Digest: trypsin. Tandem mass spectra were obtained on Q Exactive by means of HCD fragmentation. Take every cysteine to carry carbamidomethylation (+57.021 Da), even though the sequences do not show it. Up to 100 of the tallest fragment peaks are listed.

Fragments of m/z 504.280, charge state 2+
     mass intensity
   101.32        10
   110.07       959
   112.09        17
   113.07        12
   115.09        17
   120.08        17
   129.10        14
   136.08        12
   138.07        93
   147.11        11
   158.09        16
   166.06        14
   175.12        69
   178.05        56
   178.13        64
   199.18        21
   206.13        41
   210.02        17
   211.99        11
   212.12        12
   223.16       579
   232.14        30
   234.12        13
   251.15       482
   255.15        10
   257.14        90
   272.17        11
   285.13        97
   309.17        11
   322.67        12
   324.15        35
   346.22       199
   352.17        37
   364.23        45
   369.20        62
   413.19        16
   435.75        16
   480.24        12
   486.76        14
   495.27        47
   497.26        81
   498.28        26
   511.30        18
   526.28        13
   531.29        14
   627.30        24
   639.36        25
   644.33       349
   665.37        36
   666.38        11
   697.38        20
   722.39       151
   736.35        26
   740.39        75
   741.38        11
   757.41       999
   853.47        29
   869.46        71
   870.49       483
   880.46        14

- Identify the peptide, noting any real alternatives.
  HLLFQHGR (almost certain)

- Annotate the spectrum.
  110.07: H immonium
112.09: R-NH3 immonium
120.08: F immonium
158.09: y1-NH3+
175.12: y1+
223.16: a2+
232.14: y2+
251.15: b2+
322.67: y5++
346.22: b3-H2O+
352.17: y3-NH3+
364.23: b3+
369.20: y3+
413.19: internal FQH
435.75: y7++
480.24: y4-NH3+
495.27: parent-H2O++
497.26: y4+
511.30: b4+
526.28: internal LFQH
627.30: y5-NH3+
639.36: b5+
644.33: y5+
740.39: y6-NH3+
757.41: y6+
853.47: y7-NH3+
870.49: y7+

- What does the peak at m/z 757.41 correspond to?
  The ion at m/z 757.41 is y6+, corresponding to the last 6 residues (LFQHGR), charge 1+.

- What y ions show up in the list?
  y1, y2, y3, y4, y5, y6 and y7.

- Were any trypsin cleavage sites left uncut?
  It has none.

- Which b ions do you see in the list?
  b2, b3, b4 and b5.